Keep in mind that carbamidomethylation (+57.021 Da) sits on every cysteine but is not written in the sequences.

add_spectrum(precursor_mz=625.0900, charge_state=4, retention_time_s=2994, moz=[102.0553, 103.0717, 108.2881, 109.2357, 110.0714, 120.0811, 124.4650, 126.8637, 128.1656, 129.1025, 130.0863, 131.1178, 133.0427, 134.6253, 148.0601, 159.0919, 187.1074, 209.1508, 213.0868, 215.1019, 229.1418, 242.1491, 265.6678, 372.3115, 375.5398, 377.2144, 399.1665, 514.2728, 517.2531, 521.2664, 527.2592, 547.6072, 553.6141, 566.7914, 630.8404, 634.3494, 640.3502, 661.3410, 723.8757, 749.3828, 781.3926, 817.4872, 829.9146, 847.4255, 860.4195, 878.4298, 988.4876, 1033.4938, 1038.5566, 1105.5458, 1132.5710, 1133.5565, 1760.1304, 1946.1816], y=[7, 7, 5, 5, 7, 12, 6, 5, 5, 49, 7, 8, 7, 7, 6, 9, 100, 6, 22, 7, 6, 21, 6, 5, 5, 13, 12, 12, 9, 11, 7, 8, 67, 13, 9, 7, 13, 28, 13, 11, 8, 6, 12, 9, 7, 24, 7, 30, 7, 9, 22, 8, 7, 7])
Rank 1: IQKENPKVVNEINIEDLCLTK [90%]
PTMs: only the fixed ones | Molecular formula: C108H185N29O36S | Theoretical neutral mass: 2496.3258 Da | Bonds covered: 7 of 20 | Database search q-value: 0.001 | Source protein: CDGSH iron-sulfur domain-containing protein 2 (CISD2, Q8N5K1) | Taxon: Homo sapiens | Precursor neutral mass: 2496.331 Da | Order not fixed by the main ion series: I1-Q2, K3-E11, N13-I14, C18-K21
Peak labels: 129.10 y1-H2O; 878.43 y7; 242.15 b2; 640.35 b11++; 749.38 y6; 521.27 y4; 1105.55 y9; 133.04 imm. C(cam); 860.42 y7-H2O; 102.06 imm. E; 130.09 y1-NH3; 634.35 y5
Probable second peptide in the scan: DVPDWKVGESVFHTTR, charge 3, m/z 624.98; its peaks: 215.10 b2; 377.21 y3; 514.27 y4; 661.34 y5; 1033.49 y9; 1132.57 y10

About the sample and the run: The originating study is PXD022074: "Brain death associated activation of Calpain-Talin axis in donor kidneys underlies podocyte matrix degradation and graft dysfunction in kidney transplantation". Organism of origin: Homo sapiens. Conditions of this sample: run type: fraction series; material: kidney cortex biopsy, pooled; fraction: gel slice 22. Digestion protease: trypsin. Data were collected on Q Exactive HF.